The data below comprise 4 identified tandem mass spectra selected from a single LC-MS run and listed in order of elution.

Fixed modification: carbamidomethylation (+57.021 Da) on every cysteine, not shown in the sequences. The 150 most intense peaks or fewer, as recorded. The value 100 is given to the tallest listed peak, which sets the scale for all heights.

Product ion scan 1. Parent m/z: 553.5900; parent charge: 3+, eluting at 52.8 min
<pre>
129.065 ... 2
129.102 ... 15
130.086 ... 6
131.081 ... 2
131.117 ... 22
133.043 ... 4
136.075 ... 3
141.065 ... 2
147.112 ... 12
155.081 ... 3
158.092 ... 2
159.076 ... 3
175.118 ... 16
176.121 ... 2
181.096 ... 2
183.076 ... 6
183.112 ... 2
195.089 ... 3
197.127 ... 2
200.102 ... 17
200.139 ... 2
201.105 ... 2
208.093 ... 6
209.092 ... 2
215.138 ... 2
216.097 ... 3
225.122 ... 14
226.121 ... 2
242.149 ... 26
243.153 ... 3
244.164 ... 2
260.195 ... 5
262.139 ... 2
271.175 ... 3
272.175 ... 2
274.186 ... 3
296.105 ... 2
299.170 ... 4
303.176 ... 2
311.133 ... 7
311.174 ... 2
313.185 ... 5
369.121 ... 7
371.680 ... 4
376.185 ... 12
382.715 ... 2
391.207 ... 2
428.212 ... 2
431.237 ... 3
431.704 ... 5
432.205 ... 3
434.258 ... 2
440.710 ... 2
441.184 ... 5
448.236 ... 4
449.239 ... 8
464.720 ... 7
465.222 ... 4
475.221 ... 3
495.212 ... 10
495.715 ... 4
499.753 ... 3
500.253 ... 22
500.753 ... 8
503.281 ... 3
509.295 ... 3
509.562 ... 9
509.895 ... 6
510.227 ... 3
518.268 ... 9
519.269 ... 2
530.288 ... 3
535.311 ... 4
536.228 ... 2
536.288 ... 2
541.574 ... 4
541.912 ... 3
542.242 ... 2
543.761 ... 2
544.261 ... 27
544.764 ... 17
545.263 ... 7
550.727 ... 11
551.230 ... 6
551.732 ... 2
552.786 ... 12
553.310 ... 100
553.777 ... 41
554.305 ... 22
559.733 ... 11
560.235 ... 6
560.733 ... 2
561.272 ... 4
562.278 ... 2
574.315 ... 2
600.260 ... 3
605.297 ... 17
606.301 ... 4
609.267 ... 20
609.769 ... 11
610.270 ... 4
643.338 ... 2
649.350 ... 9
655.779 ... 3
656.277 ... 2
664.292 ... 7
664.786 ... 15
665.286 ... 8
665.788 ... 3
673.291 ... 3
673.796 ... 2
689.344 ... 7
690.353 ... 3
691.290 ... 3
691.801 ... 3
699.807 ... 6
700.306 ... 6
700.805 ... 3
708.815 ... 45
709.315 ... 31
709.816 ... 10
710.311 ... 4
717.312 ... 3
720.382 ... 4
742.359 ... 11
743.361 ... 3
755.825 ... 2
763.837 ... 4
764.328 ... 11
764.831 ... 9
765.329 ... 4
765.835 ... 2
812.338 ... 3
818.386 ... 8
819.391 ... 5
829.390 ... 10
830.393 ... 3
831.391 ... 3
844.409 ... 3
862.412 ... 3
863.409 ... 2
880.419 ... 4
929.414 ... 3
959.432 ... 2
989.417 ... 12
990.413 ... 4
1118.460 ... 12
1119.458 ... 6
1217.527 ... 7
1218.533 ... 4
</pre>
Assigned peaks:
  175.12 y1
  303.18 y2
  431.24 y3
  518.27 y4
  605.30 y5
  742.36 y6
  371.68 y6²⁺
  989.42 y8
  495.21 y8²⁺
  1118.46 y9
  559.73 y9²⁺
  1217.53 y10
  609.27 y10²⁺
  673.29 y11²⁺
  708.82 y12²⁺
  242.15 b2
  313.19 b3
  829.39 b7
  158.09 y1-NH3
  500.25 y4-H2O
  550.73 y9-H2O²⁺
  600.26 y10-H2O²⁺
  664.29 y11-H2O²⁺
  664.79 y11-NH3²⁺
  699.81 y12-H2O²⁺
  763.84 y13-H2O²⁺
  764.33 y13-NH3²⁺
  225.12 b2-NH3
  200.10 internal-QA
  216.10 internal-SQ
  299.17 internal-AQV
  428.21 internal-AQVE
  133.04 Imm-C(cam)
  176.12 y1 M+1
  201.11 internal-QA M+1
  243.15 b2 M+1
  495.72 y8²⁺ M+1
  519.27 y4 M+1
  551.23 y9-H2O²⁺ M+1
  551.73 y9-H2O²⁺ M+2
  560.24 y9²⁺ M+1
  560.73 y9²⁺ M+2
  606.30 y5 M+1
  609.77 y10²⁺ M+1
  610.27 y10²⁺ M+2
  665.29 y11-NH3²⁺ M+1
  665.79 y11-NH3²⁺ M+2
  673.80 y11²⁺ M+1
  700.31 y12-H2O²⁺ M+1
  700.81 y12-H2O²⁺ M+2
  709.32 y12²⁺ M+1
  709.82 y12²⁺ M+2
  743.36 y6 M+1
  764.83 y13-NH3²⁺ M+1
  765.33 y13-NH3²⁺ M+2
  765.84 y13-NH3²⁺ M+3
  830.39 b7 M+1
  831.39 b7 M+2
  990.41 y8 M+1
  1119.46 y9 M+1
  1218.53 y10 M+1
Candidates: {"LQAQVECSHSSQQR via the M+1 peak": "90%"}

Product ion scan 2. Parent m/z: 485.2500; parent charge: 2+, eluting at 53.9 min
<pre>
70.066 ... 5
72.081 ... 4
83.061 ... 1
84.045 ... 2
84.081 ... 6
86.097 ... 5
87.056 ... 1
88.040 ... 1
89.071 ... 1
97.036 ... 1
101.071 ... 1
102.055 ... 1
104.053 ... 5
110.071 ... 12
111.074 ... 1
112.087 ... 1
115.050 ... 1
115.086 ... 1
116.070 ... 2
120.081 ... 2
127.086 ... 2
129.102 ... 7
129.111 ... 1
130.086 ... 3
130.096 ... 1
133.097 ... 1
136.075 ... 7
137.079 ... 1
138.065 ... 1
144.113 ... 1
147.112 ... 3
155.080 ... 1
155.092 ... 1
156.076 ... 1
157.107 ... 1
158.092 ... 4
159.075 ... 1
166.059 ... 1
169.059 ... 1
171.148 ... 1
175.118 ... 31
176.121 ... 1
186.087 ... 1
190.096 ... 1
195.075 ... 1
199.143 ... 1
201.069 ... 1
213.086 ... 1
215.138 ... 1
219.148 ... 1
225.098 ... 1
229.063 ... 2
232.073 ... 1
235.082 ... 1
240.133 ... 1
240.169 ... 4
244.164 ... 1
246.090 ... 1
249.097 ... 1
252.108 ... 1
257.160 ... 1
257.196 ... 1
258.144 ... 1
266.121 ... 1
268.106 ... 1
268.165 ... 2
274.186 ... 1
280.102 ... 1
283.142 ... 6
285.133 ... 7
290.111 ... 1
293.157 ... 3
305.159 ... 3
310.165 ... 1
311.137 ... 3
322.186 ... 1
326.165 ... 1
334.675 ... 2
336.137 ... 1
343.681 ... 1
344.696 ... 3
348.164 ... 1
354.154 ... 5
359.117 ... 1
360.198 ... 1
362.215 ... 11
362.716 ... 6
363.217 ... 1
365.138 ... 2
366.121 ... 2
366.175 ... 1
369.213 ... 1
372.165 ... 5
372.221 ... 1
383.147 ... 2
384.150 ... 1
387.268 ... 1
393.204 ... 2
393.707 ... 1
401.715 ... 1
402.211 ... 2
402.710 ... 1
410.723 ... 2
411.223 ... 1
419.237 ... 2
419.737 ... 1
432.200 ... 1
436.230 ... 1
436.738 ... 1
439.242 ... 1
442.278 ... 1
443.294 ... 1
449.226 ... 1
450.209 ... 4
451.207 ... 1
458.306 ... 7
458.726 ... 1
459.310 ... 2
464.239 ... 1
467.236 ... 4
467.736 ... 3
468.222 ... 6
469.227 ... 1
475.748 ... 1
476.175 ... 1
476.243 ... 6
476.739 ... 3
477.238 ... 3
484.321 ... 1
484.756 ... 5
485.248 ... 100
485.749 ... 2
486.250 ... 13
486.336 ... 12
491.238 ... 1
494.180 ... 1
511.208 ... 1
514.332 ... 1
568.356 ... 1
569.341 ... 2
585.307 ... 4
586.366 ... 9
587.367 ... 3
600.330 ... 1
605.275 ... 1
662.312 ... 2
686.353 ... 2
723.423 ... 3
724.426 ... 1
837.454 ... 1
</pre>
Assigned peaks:
  175.12 y1
  274.19 y2
  387.27 y3
  458.31 y4
  586.37 y5
  723.42 y6
  362.22 y6²⁺
  419.24 y7²⁺
  246.09 b2
  383.15 b3
  511.21 b4
  348.16 b6²⁺
  157.11 y1-H2O
  158.09 y1-NH3
  257.16 y2-NH3
  569.34 y5-NH3
  410.72 y7-NH3²⁺
  229.06 b2-NH3
  365.14 b3-H2O
  366.12 b3-NH3
  494.18 b4-NH3
  475.75 parent-H2O²⁺
  476.24 parent-NH3²⁺
  484.76 parent²⁺
  252.11 internal-NH
  72.08 Imm-V
  84.05 Imm-Q-NH3
  86.10 Imm-L/I
  87.06 Imm-N
  101.07 Imm-Q
  104.05 Imm-M
  110.07 Imm-H
  112.09 Imm-R-NH3
  129.11 Imm-R
  111.07 Imm-H M+1
  176.12 y1 M+1
  362.72 y6²⁺ M+1
  363.22 y6²⁺ M+2
  384.15 b3 M+1
  411.22 y7-NH3²⁺ M+1
  419.74 y7²⁺ M+1
  459.31 y4 M+1
  587.37 y5 M+1
  724.43 y6 M+1
Candidates: {"MNHQALVR via the M+1 peak": "90%"}

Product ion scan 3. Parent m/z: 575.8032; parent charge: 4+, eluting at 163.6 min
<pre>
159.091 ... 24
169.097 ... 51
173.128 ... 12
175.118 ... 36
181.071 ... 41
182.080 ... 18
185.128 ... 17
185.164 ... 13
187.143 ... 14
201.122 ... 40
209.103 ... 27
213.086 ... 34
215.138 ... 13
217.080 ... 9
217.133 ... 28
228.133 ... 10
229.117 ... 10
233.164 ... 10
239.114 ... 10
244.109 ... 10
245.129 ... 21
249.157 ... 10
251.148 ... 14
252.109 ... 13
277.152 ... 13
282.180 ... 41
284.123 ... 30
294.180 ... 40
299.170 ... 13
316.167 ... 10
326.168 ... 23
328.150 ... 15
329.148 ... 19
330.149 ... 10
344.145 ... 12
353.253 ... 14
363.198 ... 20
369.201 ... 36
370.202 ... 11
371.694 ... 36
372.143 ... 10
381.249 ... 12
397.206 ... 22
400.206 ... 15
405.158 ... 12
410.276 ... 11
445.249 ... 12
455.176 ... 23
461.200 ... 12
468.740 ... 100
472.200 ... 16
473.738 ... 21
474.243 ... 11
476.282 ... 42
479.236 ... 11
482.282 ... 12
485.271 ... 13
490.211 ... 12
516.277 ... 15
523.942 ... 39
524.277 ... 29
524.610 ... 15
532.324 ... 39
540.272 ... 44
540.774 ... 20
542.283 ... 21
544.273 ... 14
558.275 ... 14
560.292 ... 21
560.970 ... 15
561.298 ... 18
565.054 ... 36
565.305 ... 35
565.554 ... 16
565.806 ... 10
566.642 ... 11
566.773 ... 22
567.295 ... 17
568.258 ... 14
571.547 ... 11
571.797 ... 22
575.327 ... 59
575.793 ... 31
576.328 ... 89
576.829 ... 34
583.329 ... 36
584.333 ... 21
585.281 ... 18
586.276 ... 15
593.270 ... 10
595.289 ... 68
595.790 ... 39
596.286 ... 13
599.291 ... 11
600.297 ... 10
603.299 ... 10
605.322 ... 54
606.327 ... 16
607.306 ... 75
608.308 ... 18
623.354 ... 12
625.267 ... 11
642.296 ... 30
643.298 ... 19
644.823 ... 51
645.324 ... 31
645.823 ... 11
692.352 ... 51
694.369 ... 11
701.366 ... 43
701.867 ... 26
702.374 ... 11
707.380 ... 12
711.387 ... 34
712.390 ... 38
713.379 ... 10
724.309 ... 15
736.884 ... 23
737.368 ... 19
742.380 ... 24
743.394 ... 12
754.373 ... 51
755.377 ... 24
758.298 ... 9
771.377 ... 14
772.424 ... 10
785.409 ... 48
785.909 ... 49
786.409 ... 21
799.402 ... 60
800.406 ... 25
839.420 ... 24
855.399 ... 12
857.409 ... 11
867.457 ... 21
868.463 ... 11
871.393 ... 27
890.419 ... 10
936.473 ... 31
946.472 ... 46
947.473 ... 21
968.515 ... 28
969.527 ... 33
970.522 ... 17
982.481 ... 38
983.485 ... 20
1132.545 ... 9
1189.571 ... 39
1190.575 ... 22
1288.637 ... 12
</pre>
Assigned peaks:
  175.12 y1
  363.20 y3
  476.28 y4
  605.32 y5
  742.38 y6
  371.69 y6²⁺
  799.40 y7
  400.21 y7²⁺
  946.47 y8
  473.74 y8²⁺
  1132.55 y9
  566.77 y9²⁺
  1189.57 y10
  595.29 y10²⁺
  1288.64 y11
  644.82 y11²⁺
  701.37 y12²⁺
  736.88 y13²⁺
  785.41 y14²⁺
  523.94 y14³⁺
  566.64 y15³⁺
  707.38 y19³⁺
  181.07 b1
  252.11 b2
  490.21 b4
  603.30 b5
  692.35 y12-H2O²⁺
  472.20 b4-H2O
  585.28 b5-H2O
  713.38 b6-H2O
  571.55 parent-NH3⁴⁺
  282.18 internal-PAL
  381.25 internal-PALV
  410.28 internal-IKPA
  159.09 Imm-W
  474.24 y8²⁺ M+1
  524.28 y14³⁺ M+1
  524.61 y14³⁺ M+2
  571.80 parent-NH3⁴⁺ M+1
  595.79 y10²⁺ M+1
  606.33 y5 M+1
  645.32 y11²⁺ M+1
  645.82 y11²⁺ M+2
  701.87 y12²⁺ M+1
  702.37 y12²⁺ M+2
  785.91 y14²⁺ M+1
  786.41 y14²⁺ M+2
  800.41 y7 M+1
  947.47 y8 M+1
  1190.58 y10 M+1
Candidates: {"(+43.01)-HAHTIKPALVGWFGHELSTR": "99%"}

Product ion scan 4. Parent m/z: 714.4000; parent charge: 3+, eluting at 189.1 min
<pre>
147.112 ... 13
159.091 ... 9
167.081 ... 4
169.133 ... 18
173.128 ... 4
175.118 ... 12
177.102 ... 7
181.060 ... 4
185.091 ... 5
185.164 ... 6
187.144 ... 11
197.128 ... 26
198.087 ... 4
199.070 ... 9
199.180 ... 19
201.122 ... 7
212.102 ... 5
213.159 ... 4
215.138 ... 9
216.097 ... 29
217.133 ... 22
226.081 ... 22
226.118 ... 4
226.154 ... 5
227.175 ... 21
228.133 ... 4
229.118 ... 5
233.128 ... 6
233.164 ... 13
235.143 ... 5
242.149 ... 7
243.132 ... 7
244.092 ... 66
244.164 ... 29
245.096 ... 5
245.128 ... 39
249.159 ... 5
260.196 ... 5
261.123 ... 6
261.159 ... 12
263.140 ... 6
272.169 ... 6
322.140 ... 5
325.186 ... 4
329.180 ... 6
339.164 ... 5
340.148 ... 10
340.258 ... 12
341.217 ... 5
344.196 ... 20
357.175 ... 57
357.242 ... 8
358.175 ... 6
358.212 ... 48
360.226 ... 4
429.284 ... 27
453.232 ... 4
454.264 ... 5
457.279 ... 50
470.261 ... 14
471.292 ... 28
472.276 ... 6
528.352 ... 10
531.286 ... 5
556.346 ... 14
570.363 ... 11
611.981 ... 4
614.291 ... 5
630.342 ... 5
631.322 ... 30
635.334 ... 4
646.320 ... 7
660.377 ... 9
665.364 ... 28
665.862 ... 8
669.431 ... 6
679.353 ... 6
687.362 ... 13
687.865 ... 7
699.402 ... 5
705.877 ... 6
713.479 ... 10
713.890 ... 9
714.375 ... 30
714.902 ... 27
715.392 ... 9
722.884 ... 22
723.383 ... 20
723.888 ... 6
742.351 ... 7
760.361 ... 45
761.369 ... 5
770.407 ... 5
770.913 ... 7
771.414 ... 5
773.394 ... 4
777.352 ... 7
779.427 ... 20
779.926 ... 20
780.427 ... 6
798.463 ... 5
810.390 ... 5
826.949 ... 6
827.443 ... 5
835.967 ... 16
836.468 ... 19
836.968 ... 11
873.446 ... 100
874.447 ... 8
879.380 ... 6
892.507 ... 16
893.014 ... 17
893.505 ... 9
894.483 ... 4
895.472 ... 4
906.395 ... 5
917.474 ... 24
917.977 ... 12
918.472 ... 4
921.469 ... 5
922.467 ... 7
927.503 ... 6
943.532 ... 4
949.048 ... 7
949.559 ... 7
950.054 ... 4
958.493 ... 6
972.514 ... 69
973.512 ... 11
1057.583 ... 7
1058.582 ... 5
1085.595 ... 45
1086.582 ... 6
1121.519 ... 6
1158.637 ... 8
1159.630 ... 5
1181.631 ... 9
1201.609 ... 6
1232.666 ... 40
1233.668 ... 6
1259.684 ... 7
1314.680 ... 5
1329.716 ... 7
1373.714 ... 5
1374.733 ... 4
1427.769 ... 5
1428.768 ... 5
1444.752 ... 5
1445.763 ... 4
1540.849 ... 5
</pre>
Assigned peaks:
  147.11 y1
  244.16 y2
  357.24 y3
  472.28 y4
  943.53 y8
  1057.58 y9
  1158.64 y10
  1259.68 y11
  630.34 y11²⁺
  1373.71 y12
  687.36 y12²⁺
  1444.75 y13
  722.88 y13²⁺
  779.43 y14²⁺
  835.97 y15²⁺
  892.51 y16²⁺
  949.05 y17²⁺
  244.09 b2
  357.18 b3
  470.26 b4
  226.15 y2-H2O
  454.26 y4-H2O
  770.41 y14-H2O²⁺
  770.91 y14-NH3²⁺
  826.95 y15-H2O²⁺
  226.08 b2-H2O
  339.16 b3-H2O
  340.15 b3-NH3
  453.23 b4-NH3
  216.10 a2
  329.18 a3
  340.26 internal-III
  245.10 b2 M+1
  358.18 b3 M+1
  687.87 y12²⁺ M+1
  723.38 y13²⁺ M+1
  723.89 y13²⁺ M+2
  771.41 y14-NH3²⁺ M+1
  779.93 y14²⁺ M+1
  780.43 y14²⁺ M+2
  827.44 y15-H2O²⁺ M+1
  836.47 y15²⁺ M+1
  836.97 y15²⁺ M+2
  893.01 y16²⁺ M+1
  1058.58 y9 M+1
  1159.63 y10 M+1
  1445.76 y13 M+1
Candidates: {"NEIIILANTTNTELKDLPK via the M+1 peak": "90%"}

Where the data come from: The sample is from Homo sapiens. Experimental condition: material: glioblastoma cell line cells. Fragment ions were generated by HCD.